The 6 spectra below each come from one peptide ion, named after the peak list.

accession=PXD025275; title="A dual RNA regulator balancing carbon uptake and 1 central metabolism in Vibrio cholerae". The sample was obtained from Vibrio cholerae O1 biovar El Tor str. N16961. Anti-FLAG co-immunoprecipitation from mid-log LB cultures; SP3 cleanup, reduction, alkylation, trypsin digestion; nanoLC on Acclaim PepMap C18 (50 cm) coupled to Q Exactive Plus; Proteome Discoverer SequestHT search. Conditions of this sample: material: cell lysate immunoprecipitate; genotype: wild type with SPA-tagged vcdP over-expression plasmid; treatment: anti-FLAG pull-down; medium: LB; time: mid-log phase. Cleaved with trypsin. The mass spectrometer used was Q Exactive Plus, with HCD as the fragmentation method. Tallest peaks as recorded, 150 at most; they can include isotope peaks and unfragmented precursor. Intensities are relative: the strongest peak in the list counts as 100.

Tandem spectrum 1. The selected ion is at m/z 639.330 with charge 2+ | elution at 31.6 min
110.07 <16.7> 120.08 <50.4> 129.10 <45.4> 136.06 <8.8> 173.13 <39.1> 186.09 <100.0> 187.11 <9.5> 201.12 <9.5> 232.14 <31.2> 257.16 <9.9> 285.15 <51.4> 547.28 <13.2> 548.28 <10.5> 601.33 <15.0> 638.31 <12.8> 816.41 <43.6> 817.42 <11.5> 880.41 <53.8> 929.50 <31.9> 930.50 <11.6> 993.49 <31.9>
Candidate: ANVLSM[Oxidation]VSIDGR
Confidence in the match: 0.90
Protein: Tol-Pal system protein TolB (tolB, Q9KR11)
Position in protein: 418-429
Annotation: 173.13 = internal LS-CO, 186.09 = b2, 187.11 = internal VS, 201.12 = internal LS, 232.14 = y2, 257.16 = a3, 285.15 = b3, 547.28 = y5, 816.41 = y8-CH4SO, 817.42 = y8-CH4SO 13C, 880.41 = y8, 929.50 = y9-CH4SO, 930.50 = y9-CH4SO 13C, 993.49 = y9

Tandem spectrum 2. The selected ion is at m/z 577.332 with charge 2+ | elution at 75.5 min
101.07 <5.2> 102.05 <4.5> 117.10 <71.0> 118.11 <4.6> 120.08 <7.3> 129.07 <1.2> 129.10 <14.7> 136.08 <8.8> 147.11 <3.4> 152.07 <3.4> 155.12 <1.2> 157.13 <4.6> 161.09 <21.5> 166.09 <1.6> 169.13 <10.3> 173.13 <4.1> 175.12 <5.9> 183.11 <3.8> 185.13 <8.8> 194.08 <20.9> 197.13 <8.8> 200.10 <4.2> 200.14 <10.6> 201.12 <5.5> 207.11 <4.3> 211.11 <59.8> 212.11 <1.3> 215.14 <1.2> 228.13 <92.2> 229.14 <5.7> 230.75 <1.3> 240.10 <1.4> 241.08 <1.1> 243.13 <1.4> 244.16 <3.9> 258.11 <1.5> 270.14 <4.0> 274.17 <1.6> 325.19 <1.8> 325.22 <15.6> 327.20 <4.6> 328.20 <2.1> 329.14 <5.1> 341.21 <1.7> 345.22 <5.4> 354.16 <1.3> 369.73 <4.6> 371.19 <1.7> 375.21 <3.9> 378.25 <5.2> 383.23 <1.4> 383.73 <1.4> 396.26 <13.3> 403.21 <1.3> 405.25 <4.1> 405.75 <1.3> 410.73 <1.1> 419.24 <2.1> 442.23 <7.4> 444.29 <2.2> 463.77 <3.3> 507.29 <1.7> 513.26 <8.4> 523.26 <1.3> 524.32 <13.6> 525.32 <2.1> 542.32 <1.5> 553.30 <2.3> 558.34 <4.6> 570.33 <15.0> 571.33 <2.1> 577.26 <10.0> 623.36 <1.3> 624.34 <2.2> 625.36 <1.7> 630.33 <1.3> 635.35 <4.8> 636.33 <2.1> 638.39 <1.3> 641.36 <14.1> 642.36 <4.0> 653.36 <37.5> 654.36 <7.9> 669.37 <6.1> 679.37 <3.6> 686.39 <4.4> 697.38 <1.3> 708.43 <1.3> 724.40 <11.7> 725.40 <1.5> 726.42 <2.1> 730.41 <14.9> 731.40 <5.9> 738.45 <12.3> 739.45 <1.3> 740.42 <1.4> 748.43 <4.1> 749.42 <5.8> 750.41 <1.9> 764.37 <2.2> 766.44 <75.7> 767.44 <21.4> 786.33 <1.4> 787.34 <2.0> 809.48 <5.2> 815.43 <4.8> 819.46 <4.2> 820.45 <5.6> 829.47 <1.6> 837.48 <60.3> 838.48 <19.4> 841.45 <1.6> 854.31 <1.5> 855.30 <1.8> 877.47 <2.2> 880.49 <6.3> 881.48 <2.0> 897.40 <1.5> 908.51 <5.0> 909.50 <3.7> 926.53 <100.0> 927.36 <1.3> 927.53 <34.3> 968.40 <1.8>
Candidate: VQPVKAQELAA
Confidence in the match: 0.99
Protein: Inner membrane protein YaaH (VC_0770, Q9KTW0)
Position in protein: 187-197
Annotation: 101.07 = imm(Q), 102.05 = imm(E), 161.09 = y2, 200.14 = a2, 211.11 = b2-NH3, 212.11 = b2-NH3 13C, 228.13 = b2, 229.14 = b2 13C, 274.17 = y3, 325.19 = b3, 325.22 = internal PVK, 328.20 = internal KAQ, 329.14 = internal AQE, 371.19 = internal QEL, 396.26 = internal PVKA, 403.21 = y4, 442.23 = internal AQEL, 463.77 = y9++, 513.26 = y5-H2O, 524.32 = internal PVKAQ, 653.36 = internal PVKAQE, 654.36 = internal PVKAQE 13C, 730.41 = y7, 829.47 = y8, 880.49 = b8, 881.48 = b8 13C, 926.53 = y9, 927.53 = y9 13C

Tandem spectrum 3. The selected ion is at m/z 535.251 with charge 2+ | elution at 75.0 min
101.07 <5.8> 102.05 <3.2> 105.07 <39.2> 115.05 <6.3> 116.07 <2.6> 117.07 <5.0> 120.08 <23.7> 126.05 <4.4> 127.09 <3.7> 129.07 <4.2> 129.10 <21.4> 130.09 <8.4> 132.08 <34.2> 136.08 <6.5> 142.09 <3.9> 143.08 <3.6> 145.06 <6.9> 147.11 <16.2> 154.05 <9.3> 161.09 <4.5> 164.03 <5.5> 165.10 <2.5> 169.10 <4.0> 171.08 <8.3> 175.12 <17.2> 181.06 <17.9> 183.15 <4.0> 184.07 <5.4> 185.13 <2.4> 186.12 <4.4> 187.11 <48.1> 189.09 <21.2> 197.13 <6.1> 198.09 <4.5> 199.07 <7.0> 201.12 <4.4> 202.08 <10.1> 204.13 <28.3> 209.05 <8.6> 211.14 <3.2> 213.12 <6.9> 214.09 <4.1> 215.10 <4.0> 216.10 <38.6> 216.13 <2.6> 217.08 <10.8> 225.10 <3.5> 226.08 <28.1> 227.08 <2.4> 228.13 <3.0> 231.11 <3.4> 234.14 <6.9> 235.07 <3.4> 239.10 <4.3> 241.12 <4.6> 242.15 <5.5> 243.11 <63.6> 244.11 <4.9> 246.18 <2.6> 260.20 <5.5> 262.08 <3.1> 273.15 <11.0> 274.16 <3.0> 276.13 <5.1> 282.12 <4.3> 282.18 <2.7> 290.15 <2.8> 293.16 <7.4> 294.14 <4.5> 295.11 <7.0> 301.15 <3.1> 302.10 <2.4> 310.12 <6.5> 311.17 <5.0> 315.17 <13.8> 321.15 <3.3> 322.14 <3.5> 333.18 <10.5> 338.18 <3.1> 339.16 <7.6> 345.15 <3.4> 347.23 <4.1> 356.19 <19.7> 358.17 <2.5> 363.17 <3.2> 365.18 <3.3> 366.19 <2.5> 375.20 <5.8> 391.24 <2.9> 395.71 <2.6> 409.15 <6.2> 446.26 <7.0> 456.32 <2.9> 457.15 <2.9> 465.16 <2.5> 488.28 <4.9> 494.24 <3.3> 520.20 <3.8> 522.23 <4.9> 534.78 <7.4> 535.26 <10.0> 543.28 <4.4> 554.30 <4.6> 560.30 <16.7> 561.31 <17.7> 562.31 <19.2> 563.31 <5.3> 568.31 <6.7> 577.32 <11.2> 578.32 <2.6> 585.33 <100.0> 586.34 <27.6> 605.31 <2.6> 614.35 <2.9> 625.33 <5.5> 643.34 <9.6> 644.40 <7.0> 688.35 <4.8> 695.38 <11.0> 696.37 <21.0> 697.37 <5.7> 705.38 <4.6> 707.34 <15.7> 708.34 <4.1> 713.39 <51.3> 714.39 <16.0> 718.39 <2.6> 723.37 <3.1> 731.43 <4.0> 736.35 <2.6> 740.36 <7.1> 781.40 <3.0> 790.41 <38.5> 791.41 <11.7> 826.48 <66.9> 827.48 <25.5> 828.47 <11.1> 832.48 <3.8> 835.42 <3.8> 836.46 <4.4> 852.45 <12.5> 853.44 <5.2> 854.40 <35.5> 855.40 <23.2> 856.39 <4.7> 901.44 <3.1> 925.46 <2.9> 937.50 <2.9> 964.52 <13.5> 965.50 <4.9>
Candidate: SQFM[Oxidation]NLEGK
Confidence in the match: 0.99
Protein: 3-oxoacyl-[acyl-carrier-protein] reductase (fabG, A0A0H3AMW3)
Position in protein: 2-10
Annotation: 101.07 = imm(Q), 102.05 = imm(E), 120.08 = imm(F), 129.10 = y1-H2O, 130.09 = y1-NH3, 147.11 = y1, 186.12 = y2-H2O, 187.11 = y2-NH3, 198.09 = b2-H2O, 199.07 = b2-NH3, 204.13 = y2, 216.10 = b2, 315.17 = y3-H2O, 333.18 = y3, 345.15 = b3-H2O, 363.17 = b3, 409.15 = internal FM[Oxidation]N, 446.26 = y4, 543.28 = y5-NH3, 560.30 = y5, 643.34 = y6-CH4SO, 707.34 = y6, 708.34 = y6 13C, 790.41 = y7-CH4SO, 791.41 = y7-CH4SO 13C, 854.40 = y7

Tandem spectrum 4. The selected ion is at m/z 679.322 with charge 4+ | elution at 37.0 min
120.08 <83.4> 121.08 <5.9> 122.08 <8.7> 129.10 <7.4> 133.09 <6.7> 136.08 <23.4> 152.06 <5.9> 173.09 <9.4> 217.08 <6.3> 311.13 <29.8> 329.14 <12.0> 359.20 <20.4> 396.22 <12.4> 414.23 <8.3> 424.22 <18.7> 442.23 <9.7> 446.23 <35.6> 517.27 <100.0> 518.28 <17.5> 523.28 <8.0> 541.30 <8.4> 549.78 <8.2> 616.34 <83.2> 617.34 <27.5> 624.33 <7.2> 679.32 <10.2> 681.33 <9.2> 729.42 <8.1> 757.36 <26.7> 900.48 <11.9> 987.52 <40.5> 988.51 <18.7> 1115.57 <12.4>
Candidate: EAGAIVTDFAGGTDYMQSGNIVASSPR
Confidence in the match: 0.90
Protein: Nus factor SuhB (VC_0745, Q9KTY5)
Position in protein: 222-248
Annotation: 120.08 = imm(F), 121.08 = imm(F) 13C, 136.08 = imm(Y), 173.09 = a2, 217.08 = internal TD, 311.13 = b4-H2O, 329.14 = b4, 359.20 = y3, 414.23 = a5, 424.22 = b5-H2O, 442.23 = b5, 446.23 = y4, 517.27 = y5, 518.28 = y5 13C, 523.28 = b6-H2O, 541.30 = b6, 549.78 = y11-NH3++, 616.34 = y6, 617.34 = y6 13C, 624.33 = b7-H2O, 679.32 = prec++++, 729.42 = y7, 757.36 = b8, 900.48 = y9, 987.52 = y10, 988.51 = y10 13C, 1115.57 = y11

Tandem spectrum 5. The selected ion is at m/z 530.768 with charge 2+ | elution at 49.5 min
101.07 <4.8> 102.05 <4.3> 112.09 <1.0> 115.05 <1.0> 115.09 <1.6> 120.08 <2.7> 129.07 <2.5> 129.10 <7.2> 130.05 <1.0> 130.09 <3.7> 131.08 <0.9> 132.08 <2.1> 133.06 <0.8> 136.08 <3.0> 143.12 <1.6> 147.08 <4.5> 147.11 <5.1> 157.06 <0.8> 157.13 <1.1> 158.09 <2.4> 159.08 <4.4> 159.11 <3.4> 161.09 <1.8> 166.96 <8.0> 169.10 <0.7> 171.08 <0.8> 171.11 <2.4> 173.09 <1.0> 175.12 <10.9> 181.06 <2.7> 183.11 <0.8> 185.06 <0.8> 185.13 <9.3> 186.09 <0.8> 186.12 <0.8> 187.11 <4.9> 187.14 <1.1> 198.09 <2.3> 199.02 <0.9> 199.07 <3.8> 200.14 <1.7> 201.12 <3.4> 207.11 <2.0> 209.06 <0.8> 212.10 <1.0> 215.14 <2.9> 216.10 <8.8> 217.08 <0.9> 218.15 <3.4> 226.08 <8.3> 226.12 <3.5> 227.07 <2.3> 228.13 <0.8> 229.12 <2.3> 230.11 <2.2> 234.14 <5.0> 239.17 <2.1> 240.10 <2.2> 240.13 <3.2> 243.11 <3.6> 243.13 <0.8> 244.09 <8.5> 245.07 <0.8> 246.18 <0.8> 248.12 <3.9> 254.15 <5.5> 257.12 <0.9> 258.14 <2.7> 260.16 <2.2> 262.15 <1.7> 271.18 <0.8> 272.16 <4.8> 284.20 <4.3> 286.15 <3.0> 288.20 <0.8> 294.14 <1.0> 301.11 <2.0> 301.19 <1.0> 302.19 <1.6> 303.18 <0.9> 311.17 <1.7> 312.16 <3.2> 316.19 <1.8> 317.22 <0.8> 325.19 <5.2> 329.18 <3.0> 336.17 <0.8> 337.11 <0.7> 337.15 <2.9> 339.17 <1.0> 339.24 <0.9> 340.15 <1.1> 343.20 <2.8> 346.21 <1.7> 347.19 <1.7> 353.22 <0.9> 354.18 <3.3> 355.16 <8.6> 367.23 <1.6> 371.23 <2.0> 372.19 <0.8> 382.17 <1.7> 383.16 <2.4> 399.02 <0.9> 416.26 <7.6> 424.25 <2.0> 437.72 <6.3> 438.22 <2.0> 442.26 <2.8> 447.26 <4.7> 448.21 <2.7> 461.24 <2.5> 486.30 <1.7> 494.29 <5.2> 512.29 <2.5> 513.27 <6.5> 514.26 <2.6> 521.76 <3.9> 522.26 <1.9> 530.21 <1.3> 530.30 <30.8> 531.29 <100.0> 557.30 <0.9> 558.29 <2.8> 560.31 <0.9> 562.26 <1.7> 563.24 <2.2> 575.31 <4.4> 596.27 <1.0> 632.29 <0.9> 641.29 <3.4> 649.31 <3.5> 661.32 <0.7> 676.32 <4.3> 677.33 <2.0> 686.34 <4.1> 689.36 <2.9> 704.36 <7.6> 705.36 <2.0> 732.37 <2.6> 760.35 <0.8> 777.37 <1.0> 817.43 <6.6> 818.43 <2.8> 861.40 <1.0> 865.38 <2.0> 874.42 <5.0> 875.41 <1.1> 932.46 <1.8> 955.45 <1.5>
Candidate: QDIEQTQAK
Confidence in the match: 0.99
Protein: Vitamin B12 transporter BtuB (btuB, Q9KVI9)
Position in protein: 55-63
Annotation: 101.07 = a1, 102.05 = imm(E), 129.10 = y1-H2O, 130.09 = y1-NH3, 147.11 = y1, 200.14 = y2-H2O, 201.12 = y2-NH3, 216.10 = a2, 218.15 = y2, 226.08 = b2-H2O, 227.07 = b2-NH3, 244.09 = b2, 329.18 = a3, 339.17 = b3-H2O, 346.21 = y3, 447.26 = y4, 521.76 = prec-H2O++, 522.26 = prec-H2O++ 13C, 557.30 = y5-H2O, 558.29 = y5-NH3, 575.31 = y5, 596.27 = b5-H2O, 686.34 = y6-H2O, 704.36 = y6, 705.36 = y6 13C, 932.46 = y8

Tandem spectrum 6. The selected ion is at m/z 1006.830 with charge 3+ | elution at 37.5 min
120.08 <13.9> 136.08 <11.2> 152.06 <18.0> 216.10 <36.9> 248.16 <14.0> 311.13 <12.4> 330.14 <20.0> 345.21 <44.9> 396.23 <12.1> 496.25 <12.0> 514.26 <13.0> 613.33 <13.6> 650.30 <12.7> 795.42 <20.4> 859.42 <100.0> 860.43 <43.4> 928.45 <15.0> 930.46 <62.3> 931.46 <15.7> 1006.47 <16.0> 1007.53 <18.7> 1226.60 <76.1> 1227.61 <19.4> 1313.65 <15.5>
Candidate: SQNLAVEAGFAVMTATNSPAQAPAQM[Oxidation]APTK
Confidence in the match: 0.90
Protein: Probable septum site-determining protein MinC (minC, Q9KQN9)
Position in protein: 85-114
Annotation: 120.08 = imm(F), 216.10 = b2, 248.16 = y2, 330.14 = b3, 345.21 = y3, 496.25 = b5-H2O, 514.26 = b5, 613.33 = b6, 859.42 = y8, 860.43 = y8 13C, 930.46 = y9, 931.46 = y9 13C, 1226.60 = y12, 1227.61 = y12 13C, 1313.65 = y13